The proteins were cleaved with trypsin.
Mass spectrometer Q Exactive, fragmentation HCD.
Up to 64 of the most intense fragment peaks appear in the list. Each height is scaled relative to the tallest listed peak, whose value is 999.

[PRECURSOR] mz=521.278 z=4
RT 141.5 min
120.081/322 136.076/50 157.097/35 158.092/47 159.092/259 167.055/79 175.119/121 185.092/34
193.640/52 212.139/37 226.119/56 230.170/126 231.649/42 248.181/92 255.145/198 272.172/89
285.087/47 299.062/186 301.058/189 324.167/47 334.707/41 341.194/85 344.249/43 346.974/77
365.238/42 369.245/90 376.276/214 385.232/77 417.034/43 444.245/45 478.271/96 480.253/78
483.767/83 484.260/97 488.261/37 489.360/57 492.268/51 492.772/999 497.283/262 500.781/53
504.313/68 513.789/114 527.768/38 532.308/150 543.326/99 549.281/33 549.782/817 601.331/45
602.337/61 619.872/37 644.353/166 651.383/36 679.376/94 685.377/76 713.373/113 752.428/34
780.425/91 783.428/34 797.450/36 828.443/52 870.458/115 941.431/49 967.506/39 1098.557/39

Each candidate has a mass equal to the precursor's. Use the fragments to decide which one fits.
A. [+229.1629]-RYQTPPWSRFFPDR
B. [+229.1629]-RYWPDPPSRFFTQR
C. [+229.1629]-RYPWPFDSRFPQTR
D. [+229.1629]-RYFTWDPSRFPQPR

D = [+229.1629]-RYFTWDPSRFPQPR. The b and y ion matches total 2 for A, 2 for B, 2 for C and 12 for D.

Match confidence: 0.99
Peak assignments: y8^2 492.772; b6^2 549.782; imm(F) 120.081; y4 497.283; imm(W) 159.092; y2-NH3 255.145; y5 644.353; b2-NH3 532.308; intact tag 230.170; y1 175.119; y7-NH3 870.458; internal-PSRFPQ 713.373; y8-NH3^2 484.260; b3-NH3 679.376; b4-NH3 780.425; y2 272.172; internal-PSR 341.194; y8-H2O^2 483.767; b9^3 480.253; internal-PQ 226.119; b1^2 193.640; b5^2 492.268; imm(Y) 136.076; y1-NH3 158.092; y7^2 444.245; y8-NH3 967.506; b6 1098.557; internal-PSRF 488.261; b4 797.450; internal-PS-CO 157.097; internal-PS 185.092; y6-NH3 783.428